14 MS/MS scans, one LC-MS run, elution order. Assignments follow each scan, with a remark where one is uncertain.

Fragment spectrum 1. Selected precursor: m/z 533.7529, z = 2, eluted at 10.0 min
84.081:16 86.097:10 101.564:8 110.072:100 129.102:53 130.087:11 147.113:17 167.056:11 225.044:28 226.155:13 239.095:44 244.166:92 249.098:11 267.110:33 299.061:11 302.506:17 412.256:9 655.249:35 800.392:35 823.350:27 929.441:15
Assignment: HEVEC[+57.0215]PAPK
Conf.: confident, 99%
Explained peaks:
84.081	Imm-K-NH3
110.072	Imm-H
129.102	y1-H2O
130.087	y1-NH3
147.113	y1
226.155	y2-H2O
244.166	y2
249.098	b2-H2O
267.110	b2
412.256	y4
655.249	b5
800.392	y7
823.350	b7
929.441	y8

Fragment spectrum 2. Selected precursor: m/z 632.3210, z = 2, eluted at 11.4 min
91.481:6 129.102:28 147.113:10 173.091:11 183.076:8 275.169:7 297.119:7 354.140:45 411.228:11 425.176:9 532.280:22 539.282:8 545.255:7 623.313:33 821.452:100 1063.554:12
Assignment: EAGGGAPGKYTGAK
Conf.: fairly confident, 90%
Explained peaks:
129.102	y1-H2O
147.113	y1
173.091	a2
183.076	b2-H2O
275.169	y3
297.119	b4-H2O
354.140	b5-H2O
411.228	y8++
425.176	b6-H2O
532.280	y12++
539.282	y5
623.313	prec-H2O++
821.452	y8
1063.554	y12

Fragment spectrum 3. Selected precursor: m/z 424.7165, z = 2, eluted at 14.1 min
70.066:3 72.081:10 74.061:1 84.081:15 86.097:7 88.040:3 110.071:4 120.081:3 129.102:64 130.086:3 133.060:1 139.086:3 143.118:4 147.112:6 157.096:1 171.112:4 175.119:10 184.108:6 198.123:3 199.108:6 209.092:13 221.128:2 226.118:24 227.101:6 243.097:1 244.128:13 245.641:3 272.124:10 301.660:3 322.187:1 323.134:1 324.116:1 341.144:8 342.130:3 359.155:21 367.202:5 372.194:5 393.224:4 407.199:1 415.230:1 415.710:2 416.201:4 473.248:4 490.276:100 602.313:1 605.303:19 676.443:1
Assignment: DKDPAFR
Conf.: confident, 99%
Explained peaks:
70.066	Imm-P
84.081	Imm-K-NH3
88.040	a1
120.081	Imm-F
175.119	y1
226.118	b2-H2O
227.101	b2-NH3
244.128	b2
245.641	y4++
322.187	y2
341.144	b3-H2O
342.130	b3-NH3
359.155	b3
367.202	y6++
393.224	y3
415.710	prec-H2O++
416.201	prec-NH3++
473.248	y4-NH3
490.276	y4
605.303	y5

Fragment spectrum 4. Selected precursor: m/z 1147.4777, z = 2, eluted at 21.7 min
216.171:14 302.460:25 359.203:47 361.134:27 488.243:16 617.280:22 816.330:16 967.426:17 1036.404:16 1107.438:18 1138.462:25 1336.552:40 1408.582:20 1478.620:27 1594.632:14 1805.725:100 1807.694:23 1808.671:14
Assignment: SSGEKPDDAAASAASC[+57.0215]GDEEPSR
Conf.: fairly confident, 90%
Explained peaks:
359.203	y3
361.134	b4
488.243	y4
617.280	y5
816.330	b8
967.426	y19++
1036.404	y9
1107.438	y10
1138.462	prec-H2O++
1336.552	y13
1478.620	y15
1805.725	y18

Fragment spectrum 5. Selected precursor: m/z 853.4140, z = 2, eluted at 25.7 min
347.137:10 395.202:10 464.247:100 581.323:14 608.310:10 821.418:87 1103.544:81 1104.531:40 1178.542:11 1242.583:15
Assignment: M[+15.9949]AQGAKPGEGGELPGYK
Conf.: tentative, 60%
Not ruled out: anything else (tentative, 40%)
Explained peaks:
347.137	b3
464.247	y4
821.418	prec-CH4SO++
1103.544	y11
1242.583	b13

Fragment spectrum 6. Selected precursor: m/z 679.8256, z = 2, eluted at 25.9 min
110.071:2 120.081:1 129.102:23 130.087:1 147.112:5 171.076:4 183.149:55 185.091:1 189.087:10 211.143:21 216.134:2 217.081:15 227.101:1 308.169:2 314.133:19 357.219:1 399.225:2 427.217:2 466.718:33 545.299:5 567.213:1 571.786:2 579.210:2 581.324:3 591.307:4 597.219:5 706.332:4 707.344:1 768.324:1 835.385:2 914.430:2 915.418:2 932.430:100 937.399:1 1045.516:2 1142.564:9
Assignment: SEPIPEDNSGSVK
Conf.: confident, 99%
Explained peaks:
129.102	y1-H2O
130.087	y1-NH3
147.112	y1
183.149	internal PI-CO
189.087	a2
211.143	internal PI
217.081	b2
227.101	internal EP
314.133	b3
399.225	a4
427.217	b4
466.718	y9++
571.786	y11++
591.307	y6
706.332	y7
932.430	y9
1045.516	y10
1142.564	y11

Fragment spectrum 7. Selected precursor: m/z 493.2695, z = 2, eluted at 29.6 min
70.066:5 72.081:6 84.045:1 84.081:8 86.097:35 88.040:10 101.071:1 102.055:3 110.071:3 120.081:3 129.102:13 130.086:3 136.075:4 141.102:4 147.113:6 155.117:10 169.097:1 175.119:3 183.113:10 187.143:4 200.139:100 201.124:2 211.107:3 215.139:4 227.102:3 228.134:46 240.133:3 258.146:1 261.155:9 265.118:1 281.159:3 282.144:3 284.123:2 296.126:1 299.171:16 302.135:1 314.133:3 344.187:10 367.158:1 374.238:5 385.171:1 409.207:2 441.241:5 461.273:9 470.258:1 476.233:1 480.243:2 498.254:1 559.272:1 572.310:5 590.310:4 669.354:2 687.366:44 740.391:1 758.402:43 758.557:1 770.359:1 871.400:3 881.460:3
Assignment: NIAPESIGGK
Conf.: confident, 99%
Explained peaks:
70.066	Imm-P
84.045	Imm-E-H2O
84.081	Imm-K-NH3
86.097	Imm-L/I
102.055	Imm-E
129.102	y1-H2O
130.086	y1-NH3
141.102	internal AP-CO
147.113	y1
169.097	internal AP
183.113	internal SI-H2O
200.139	a2
201.124	internal SI
211.107	b2-NH3
227.102	internal PE
228.134	b2
240.133	internal SIG-H2O
258.146	internal SIG
261.155	y3
281.159	b3-H2O
282.144	b3-NH3
296.126	internal PES-H2O
299.171	b3
314.133	internal PES
344.187	y7++
374.238	y4
385.171	internal APES
461.273	y5
590.310	y6
669.354	y7-H2O
687.366	y7
740.391	y8-H2O
758.402	y8

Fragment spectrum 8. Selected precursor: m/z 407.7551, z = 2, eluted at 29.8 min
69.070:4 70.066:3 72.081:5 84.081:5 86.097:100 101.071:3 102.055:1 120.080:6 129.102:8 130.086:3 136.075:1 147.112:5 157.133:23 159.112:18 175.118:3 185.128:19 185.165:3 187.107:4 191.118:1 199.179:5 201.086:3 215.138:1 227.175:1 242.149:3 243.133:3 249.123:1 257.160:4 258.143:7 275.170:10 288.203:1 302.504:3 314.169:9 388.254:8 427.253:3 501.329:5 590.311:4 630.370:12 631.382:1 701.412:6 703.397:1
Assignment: IAEIIQK
Conf.: confident, 99%
Explained peaks:
84.081	Imm-K-NH3
86.097	Imm-L/I
101.071	Imm-Q
102.055	Imm-E
129.102	y1-H2O
130.086	y1-NH3
147.112	y1
157.133	a2
185.128	b2
199.179	internal II-CO
201.086	internal AE
215.138	internal EI-CO
227.175	internal II
242.149	internal IQ
243.133	internal EI
257.160	y2-H2O
258.143	y2-NH3
275.170	y2
314.169	b3
388.254	y3
427.253	b4
701.412	y6

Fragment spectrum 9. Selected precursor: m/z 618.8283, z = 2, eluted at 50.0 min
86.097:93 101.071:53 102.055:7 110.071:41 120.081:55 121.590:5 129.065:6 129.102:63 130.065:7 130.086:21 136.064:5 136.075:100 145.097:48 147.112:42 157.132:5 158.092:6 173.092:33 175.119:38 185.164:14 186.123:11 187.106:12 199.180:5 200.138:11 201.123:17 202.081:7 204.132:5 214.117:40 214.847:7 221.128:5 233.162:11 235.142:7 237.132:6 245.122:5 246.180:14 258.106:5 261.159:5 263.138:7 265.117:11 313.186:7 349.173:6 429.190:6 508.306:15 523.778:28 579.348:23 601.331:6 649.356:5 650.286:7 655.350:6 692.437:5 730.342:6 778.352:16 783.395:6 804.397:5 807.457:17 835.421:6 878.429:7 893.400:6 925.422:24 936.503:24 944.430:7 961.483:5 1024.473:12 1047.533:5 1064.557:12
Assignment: TAQEDLAYVVK
Conf.: confident, 99%
Explained peaks:
86.097	Imm-L/I
101.071	Imm-Q
102.055	Imm-E
129.102	y1-H2O
130.086	y1-NH3
136.075	Imm-Y
145.097	a2
147.112	y1
173.092	b2
235.142	internal YV-CO
246.180	y2
258.106	internal QE
263.138	internal YV
508.306	y4
523.778	y9-H2O++
579.348	y5
692.437	y6
807.457	y7
936.503	y8
1047.533	y9-NH3
1064.557	y9

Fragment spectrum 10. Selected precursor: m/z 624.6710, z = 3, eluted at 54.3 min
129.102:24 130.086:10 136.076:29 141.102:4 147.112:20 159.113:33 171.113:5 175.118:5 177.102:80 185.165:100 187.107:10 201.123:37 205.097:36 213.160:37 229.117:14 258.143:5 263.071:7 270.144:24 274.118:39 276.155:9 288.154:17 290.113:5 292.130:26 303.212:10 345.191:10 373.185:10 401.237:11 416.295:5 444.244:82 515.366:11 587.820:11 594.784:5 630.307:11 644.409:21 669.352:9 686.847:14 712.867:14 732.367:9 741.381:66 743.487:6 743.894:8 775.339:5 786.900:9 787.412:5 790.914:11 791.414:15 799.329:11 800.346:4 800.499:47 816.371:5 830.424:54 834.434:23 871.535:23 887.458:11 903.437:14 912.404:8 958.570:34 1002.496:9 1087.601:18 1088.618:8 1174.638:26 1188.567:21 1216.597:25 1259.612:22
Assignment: VLSSLIAGEVKESDPAEK
Conf.: confident, 99%
Explained peaks:
129.102	y1-H2O
130.086	y1-NH3
147.112	y1
185.165	a2
213.160	b2
258.143	y2-H2O
270.144	internal LSS-H2O
276.155	y2
288.154	internal LSS
401.237	internal LSSL
444.244	y4
594.784	y11++
630.307	y12++
686.847	y13++
775.339	y7
786.900	y15++
830.424	y16++
903.437	y8
1002.496	y9
1188.567	y11
1259.612	y12

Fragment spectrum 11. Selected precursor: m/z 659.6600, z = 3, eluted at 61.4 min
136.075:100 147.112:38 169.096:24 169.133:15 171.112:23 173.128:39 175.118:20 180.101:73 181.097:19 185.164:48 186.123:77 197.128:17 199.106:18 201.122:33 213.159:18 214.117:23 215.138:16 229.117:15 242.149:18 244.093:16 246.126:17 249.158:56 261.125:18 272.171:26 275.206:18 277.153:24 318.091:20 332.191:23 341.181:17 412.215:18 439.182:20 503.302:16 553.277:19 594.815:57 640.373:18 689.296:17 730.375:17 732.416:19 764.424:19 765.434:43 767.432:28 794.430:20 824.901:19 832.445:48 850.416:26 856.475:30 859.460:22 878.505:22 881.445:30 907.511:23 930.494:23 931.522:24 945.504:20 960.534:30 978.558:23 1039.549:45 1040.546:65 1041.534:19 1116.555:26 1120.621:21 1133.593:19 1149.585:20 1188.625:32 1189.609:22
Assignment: LM[+15.9949]QEGVDPMDLDQLTKK
Conf.: fairly confident, 90%
Explained peaks:
147.112	y1
197.128	b2-CH4SO
261.125	b2
275.206	y2
594.815	y10++
730.375	y13++
732.416	y6
850.416	y15-NH3++
960.534	y8
1188.625	y10

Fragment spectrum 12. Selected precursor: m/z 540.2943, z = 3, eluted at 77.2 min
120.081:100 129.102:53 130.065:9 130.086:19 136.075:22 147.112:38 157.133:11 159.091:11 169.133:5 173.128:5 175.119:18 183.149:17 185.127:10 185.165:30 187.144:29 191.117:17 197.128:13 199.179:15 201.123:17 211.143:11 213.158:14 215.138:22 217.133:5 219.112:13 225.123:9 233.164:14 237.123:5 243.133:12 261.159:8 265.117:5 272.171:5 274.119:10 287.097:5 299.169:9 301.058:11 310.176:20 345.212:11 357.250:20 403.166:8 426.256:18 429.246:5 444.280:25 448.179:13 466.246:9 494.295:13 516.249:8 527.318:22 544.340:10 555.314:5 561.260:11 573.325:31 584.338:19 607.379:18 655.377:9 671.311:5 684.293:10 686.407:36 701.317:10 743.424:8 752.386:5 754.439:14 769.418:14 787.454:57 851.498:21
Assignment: FANDIGTITLESPIK
Conf.: confident, 99%
Explained peaks:
120.081	Imm-F
129.102	y1-H2O
130.086	y1-NH3
147.112	y1
191.117	a2
219.112	b2
357.250	y3
444.280	y4
448.179	b4
555.314	y5-H2O
561.260	b5
573.325	y5
686.407	y6
701.317	b7-H2O
787.454	y7
Probably mixed in: KLDGLQNPFLAIYK (3+, m/z 540.65): y2 310.176, y4 494.295, b5 527.318, y5 607.379, b6 655.377, b7 769.418, y7 851.498

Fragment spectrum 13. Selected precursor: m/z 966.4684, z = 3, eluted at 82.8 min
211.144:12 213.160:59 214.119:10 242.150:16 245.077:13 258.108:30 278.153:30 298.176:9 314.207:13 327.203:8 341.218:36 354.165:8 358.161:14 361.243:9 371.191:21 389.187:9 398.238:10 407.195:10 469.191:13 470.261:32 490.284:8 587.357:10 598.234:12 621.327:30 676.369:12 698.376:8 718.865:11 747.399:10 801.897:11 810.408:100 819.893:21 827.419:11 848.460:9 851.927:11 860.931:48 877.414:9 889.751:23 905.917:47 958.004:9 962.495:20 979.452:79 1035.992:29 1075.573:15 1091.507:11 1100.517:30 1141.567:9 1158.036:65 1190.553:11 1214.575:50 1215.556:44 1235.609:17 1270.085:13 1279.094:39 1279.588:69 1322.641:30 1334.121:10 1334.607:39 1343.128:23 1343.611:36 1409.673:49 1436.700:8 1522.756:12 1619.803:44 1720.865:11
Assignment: VIQELDEIFGDSDRPATFQDTLEMK
Conf.: confident, 99%
Explained peaks:
213.160	b2
242.150	internal IQ
245.077	internal DE
258.108	internal QE
278.153	y2
341.218	b3
358.161	internal ELD
371.191	internal IQE
389.187	y3-H2O
407.195	y3
470.261	b4
621.327	y5
698.376	b6
718.865	y12++
819.893	y14++
827.419	b7
877.414	y15++
905.917	y16++
979.452	y17++
1035.992	y18++
1091.507	y19-H2O++
1100.517	y19++
1158.036	y20++
1214.575	y21++
1270.085	y22-H2O++
1279.094	y22++
1279.588	y22++ isotope
1334.121	y23-H2O++
1334.607	y23-NH3++
1343.128	y23++

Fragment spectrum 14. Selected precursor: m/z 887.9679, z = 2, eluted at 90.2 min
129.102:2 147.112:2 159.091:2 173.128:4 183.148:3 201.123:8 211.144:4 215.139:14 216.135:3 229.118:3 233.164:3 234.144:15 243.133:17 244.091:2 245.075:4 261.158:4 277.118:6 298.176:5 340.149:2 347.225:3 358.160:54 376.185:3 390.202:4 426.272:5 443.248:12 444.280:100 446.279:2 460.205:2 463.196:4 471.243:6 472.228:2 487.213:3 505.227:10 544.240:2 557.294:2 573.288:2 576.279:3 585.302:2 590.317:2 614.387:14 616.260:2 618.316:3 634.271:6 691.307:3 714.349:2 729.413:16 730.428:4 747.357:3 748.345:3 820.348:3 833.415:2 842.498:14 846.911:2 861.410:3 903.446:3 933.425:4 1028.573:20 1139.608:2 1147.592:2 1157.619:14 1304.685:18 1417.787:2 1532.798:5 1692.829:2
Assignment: IEDIFEWIDGIPLSK
Conf.: confident, 99%
Explained peaks:
129.102	y1-H2O
147.112	y1
159.091	Imm-W
173.128	internal LS-CO
183.148	internal IP-CO
201.123	internal LS
211.144	internal IP
215.139	a2
216.135	y2-H2O
229.118	internal DI
233.164	internal IF-CO
234.144	y2
243.133	b2
245.075	internal ED
261.158	internal IF
277.118	internal FE
298.176	internal PLS
340.149	b3-H2O
347.225	y3
358.160	b3
376.185	internal DIF
390.202	internal IFE
426.272	y4-H2O
443.248	a4
444.280	y4
463.196	internal FEW
471.243	b4
505.227	internal EDIF
544.240	internal EWID
576.279	internal IFEW
590.317	a5
614.387	y6
618.316	b5
729.413	y7
747.357	b6
842.498	y8
933.425	b7
1028.573	y9
1139.608	y10-H2O
1157.619	y10
1304.685	y11
1532.798	y13

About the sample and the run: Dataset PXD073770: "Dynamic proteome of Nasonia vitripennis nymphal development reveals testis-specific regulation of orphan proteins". Taxon: Nasonia vitripennis. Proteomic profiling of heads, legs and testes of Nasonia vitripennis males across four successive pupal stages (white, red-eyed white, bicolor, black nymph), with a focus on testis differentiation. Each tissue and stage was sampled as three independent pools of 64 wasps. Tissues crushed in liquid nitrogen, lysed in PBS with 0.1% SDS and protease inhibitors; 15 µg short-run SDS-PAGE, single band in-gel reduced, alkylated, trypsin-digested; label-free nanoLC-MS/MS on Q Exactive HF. The proteins had been digested by trypsin. Instrument of acquisition: Q Exactive HF.